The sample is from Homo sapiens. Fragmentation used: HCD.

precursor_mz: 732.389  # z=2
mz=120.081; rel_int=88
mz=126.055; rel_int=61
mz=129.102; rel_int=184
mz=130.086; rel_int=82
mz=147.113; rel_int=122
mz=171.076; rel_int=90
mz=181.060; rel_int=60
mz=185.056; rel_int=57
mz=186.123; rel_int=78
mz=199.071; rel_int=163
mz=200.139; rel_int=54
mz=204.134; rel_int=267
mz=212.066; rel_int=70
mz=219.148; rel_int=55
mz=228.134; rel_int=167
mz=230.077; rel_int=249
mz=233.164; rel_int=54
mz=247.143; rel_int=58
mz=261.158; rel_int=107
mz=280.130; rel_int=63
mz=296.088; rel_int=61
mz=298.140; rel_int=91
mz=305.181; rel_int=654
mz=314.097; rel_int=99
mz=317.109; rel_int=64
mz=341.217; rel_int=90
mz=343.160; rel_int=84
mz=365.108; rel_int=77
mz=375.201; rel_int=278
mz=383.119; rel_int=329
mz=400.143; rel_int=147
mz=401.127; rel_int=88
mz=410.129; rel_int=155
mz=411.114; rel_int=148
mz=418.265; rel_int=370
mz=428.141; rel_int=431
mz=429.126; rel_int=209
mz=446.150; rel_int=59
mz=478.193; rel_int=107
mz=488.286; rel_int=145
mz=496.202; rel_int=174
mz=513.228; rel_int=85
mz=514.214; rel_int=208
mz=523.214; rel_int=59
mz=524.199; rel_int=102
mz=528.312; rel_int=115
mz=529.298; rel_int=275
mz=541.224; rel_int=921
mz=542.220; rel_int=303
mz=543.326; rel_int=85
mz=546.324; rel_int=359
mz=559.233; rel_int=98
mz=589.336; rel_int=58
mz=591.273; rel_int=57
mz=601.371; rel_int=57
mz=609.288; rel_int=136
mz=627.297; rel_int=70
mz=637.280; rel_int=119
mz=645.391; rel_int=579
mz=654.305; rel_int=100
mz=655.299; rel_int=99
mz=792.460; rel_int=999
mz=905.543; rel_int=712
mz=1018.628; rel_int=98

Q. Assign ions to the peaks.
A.
147.11	y(1) +K
204.13	y(2) +G
305.18	y(3) +T
418.27	y(4) +I
546.32	y(5) +Q
645.39	y(6) +V
792.46	y(7) +F
905.54	y(8) +L
1018.63	y(9) +L
446.15	b(4)
559.23	b(5) +L
129.10	y(1)-H2O
130.09	y(1)-NH3
186.12	y(2)-H2O
528.31	y(5)-H2O
529.30	y(5)-NH3
199.07	b(2)-H2O
314.10	b(3)-H2O
428.14	b(4)-H2O
429.13	b(4)-NH3
541.22	b(5)-H2O
654.31	b(6)-H2O
200.14	internal-NL-CO
219.15	internal-FV-CO
228.13	internal-NL
230.08	internal-DN
233.16	internal-LF-CO
247.14	internal-FV
261.16	internal-LF
317.11	internal-SDN
341.22	internal-NLL
343.16	internal-DNL
375.20	internal-FVQ
488.29	internal-NLLF
120.08	imm. F

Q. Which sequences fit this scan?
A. {"ESDNLLFVQITGK": 0.99}

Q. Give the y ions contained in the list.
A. y1, y2, y3, y4, y5, y6, y7, y8 and y9.

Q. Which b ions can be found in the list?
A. b4 and b5.

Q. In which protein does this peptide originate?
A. Anamorsin (CIAPIN1, Q6FI81), residues 150 to 162.

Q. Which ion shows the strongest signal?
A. m/z 792.460 is identified as y(7), representing the last 7 residues (FVQITGK), charge 1+.